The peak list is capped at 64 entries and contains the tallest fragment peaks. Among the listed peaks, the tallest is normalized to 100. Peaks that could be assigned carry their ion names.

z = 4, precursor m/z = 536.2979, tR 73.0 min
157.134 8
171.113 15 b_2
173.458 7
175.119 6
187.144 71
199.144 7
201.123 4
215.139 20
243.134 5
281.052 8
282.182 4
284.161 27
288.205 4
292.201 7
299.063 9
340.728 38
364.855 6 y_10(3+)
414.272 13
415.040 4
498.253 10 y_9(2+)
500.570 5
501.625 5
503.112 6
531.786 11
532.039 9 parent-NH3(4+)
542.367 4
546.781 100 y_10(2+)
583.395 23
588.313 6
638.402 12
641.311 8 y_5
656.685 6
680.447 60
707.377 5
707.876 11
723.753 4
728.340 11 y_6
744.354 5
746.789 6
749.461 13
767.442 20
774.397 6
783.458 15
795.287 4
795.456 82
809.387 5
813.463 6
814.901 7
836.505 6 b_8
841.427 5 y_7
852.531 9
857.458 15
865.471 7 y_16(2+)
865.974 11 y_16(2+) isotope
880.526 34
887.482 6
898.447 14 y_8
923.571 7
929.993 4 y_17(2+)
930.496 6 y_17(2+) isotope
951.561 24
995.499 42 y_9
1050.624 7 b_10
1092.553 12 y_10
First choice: VALEGLRPTIPPGISPHVC[Carboxymethyl]K (99%)
Mods: carboxymethylation on C19
Molecular formula: C96H160N26O27S
Theoretical neutral mass: 2141.1667 Da
Backbone bonds with an ion: 10 of 19
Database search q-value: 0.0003
From protein: Scaffold protein ILK (ILK, I3L9C8)
Position in protein: 403-422
Species: Sus scrofa

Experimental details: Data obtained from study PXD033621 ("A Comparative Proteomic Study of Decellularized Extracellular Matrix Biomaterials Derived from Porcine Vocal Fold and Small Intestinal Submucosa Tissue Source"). This one is from Sus scrofa. Vocal fold dECM made by NaCl lysis, nuclease and isopropanol washes, then cryomilling. Lysates run as a single stacking gel band, reduced with DTT, alkylated with iodoacetic acid, trypsin digested. Nano-LC C18 3 h gradient, Orbitrap Fusion, HCD top speed. Conditions of this sample: material: vocal fold; treatment: decellularized. The sample was digested using trypsin. Recorded on Orbitrap Fusion.